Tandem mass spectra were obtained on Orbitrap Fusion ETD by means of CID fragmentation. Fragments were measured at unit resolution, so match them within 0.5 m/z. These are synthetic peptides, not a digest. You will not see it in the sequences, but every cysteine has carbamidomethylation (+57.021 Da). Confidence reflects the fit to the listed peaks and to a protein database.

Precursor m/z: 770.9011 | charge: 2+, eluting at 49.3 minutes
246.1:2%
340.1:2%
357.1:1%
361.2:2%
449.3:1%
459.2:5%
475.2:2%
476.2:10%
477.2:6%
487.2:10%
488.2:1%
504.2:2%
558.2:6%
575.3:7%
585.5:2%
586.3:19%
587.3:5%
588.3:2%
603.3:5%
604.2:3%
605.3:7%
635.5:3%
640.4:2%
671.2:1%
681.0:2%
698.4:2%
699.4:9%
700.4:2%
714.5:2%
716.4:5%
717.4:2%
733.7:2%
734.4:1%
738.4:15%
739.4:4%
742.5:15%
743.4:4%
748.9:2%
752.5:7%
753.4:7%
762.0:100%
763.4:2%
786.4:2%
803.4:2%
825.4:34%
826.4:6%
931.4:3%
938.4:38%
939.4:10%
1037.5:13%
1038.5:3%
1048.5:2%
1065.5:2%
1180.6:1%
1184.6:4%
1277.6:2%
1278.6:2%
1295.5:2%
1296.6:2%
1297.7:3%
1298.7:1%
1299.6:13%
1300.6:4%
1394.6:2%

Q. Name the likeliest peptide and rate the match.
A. QIDFVLSYVDDVK
P(correct): 99%

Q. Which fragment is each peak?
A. y(2) = 246.1, b(3)-NH3 = 340.1, b(3) = 357.1, y(3) = 361.2, y(4)-NH3 = 459.2, y(4) = 476.2, b(4)-NH3 = 487.2, b(4)-NH3 iso1 = 488.2, b(4) = 504.2, y(5)-NH3 = 558.2, b(5)-NH3 = 586.3, b(5)-NH3 iso1 = 587.3, b(5) = 603.3, b(6)-H2O = 698.4, b(6)-NH3 = 699.4, b(6)-NH3 iso1 = 700.4, b(6) = 716.4, b(6) iso1 = 717.4, y(6) = 738.4, y(6) iso1 = 739.4, p-H2O++ = 762.0, b(7)-NH3 = 786.4, b(7) = 803.4, y(7) = 825.4, y(7) iso1 = 826.4, y(8) = 938.4, y(8) iso1 = 939.4, y(9) = 1037.5, y(9) iso1 = 1038.5, b(9) = 1065.5, y(10) = 1184.6, b(11)-H2O = 1277.6, y(11) = 1299.6, y(11) iso1 = 1300.6